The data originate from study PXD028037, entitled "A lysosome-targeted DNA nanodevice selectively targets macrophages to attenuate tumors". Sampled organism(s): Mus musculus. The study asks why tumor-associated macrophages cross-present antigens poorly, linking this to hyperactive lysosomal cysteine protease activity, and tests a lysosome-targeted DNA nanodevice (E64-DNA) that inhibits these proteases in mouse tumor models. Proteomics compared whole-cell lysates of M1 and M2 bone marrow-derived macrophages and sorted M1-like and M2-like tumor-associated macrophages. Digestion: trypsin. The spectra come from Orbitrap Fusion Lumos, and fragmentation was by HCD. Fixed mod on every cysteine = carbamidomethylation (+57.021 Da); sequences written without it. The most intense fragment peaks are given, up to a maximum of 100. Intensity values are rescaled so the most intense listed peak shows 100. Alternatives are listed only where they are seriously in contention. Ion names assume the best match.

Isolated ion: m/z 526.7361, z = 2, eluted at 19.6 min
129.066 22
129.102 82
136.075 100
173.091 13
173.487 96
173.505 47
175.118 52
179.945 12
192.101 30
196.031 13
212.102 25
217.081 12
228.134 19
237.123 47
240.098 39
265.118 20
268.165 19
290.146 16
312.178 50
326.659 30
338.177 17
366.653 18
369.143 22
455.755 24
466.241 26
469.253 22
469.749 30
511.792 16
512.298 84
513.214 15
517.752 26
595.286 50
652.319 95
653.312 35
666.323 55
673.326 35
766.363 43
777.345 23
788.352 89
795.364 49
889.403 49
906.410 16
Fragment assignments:
175.118	y1
338.177	y2
466.241	y3
595.286	y4
666.323	y5
795.364	y6
777.345	y6-H2O
906.410	y7-NH3
240.098	b2-H2O
369.143	b3-H2O
136.075	immonium Y
What it could be: {"EQEAEQYR": "99%"}
Modified residues: none; Molecular formula: C43H65N13O18; Calculated monoisotopic mass: 1051.4571 Da; Explained intensity: 28%; Bond coverage: 6 of 7; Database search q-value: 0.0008; Residues the ladder does not order: E1-Q2